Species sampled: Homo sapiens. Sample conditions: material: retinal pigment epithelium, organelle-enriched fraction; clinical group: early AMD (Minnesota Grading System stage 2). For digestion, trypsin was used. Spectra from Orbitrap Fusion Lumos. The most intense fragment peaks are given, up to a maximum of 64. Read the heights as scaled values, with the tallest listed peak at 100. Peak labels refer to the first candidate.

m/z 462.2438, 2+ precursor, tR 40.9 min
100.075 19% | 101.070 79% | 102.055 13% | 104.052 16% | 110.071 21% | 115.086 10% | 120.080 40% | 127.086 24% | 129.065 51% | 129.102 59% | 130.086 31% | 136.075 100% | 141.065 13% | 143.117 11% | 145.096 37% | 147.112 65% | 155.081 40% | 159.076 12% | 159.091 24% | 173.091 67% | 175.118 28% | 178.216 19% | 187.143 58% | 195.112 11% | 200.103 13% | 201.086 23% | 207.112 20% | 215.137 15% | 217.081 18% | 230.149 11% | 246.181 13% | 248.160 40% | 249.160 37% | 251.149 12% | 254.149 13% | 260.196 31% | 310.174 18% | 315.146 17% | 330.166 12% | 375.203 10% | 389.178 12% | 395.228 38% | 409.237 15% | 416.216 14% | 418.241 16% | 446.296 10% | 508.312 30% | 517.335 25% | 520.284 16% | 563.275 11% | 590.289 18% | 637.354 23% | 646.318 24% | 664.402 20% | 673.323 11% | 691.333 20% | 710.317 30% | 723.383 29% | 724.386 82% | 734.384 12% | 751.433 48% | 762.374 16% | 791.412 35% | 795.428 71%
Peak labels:
* 147.112 = y1
* 248.160 = y2
* 395.228 = y3
* 508.312 = y4
* 637.354 = y5
* 724.386 = y6
* 795.428 = y7
* 129.065 = b2
* 200.103 = b3
* 129.102 = y1-H2O
* 130.086 = y1-NH3
* 230.149 = y2-H2O
* 310.174 = y5-H2O^2
* 101.070 = a2
* 330.166 = int SEL
* 102.055 = immonium E
* 120.080 = immonium F
Putative IDs:
1. GAASELFTK (confidence 99%)
Chemical formula: C41H66N10O14 | Theoretical neutral mass: 922.4760 Da | Precursor error: -3.2 ppm | Matched intensity: 38% | Source protein: Hydroxymethylglutaryl-CoA lyase, mitochondrial (HMGCL, P35914) | Residues: 128-136 | Stretches of unproven order: G1-A2